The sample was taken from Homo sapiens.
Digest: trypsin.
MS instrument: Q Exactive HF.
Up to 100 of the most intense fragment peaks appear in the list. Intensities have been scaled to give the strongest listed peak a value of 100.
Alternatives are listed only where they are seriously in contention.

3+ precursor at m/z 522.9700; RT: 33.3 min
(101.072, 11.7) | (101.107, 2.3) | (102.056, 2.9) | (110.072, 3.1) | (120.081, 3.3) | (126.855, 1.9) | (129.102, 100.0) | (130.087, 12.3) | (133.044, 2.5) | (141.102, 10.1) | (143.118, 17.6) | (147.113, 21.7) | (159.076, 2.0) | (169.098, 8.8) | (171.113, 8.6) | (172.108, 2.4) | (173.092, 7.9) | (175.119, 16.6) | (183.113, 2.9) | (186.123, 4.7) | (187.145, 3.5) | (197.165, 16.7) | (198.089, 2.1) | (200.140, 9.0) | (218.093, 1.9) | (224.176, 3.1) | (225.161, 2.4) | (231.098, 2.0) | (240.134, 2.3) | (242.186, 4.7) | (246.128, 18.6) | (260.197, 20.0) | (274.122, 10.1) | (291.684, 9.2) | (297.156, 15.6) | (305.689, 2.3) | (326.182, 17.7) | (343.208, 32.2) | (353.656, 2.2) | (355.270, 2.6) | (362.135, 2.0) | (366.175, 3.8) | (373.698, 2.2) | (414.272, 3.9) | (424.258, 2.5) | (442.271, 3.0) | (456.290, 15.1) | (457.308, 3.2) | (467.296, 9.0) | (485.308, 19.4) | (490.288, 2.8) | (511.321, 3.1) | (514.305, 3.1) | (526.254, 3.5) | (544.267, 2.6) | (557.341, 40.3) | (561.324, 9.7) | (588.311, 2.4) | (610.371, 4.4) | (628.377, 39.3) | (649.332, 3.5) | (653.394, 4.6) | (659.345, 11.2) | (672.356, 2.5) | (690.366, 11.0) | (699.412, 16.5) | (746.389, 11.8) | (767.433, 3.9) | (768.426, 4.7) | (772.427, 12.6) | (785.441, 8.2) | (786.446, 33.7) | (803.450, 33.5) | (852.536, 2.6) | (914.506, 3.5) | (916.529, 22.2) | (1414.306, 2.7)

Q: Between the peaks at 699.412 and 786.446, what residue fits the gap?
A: That is a gap of 87.034, so it matches serine (S) (residue mass 87.032).

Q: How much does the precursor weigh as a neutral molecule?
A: It is 1565.888 Da, since (m/z − 1.00728) × 3 gives that value.

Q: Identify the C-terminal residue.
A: Arginine [R].

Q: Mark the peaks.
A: 175.12 is y1, 343.21 is y3, 172.11 is y3++, 456.29 is y4, 557.34 is y5, 628.38 is y6, 699.41 is y7, 786.45 is y8, 914.51 is y9, 200.14 is b2, 485.31 is b5, 291.68 is b6++, 653.39 is b7, 326.18 is y3-NH3, 610.37 is y6-H2O, 305.69 is y6-H2O++, 183.11 is b2-NH3, 467.30 is b5-H2O, 297.16 is internal PAQ, 414.27 is internal KTAL, 101.07 is imm(Q), 101.11 is imm(K)

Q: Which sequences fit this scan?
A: AKTALPAQSAATLPAR (98%)
Likely also present: KLLEATELK (2+, m/z 522.82): 147.11 is y1, 242.19 is b2, 260.20 is y2, 355.27 is b3, 490.29 is y4, 561.32 is y5, 690.37 is y6, 785.44 is b7, 803.45 is y7, 916.53 is y8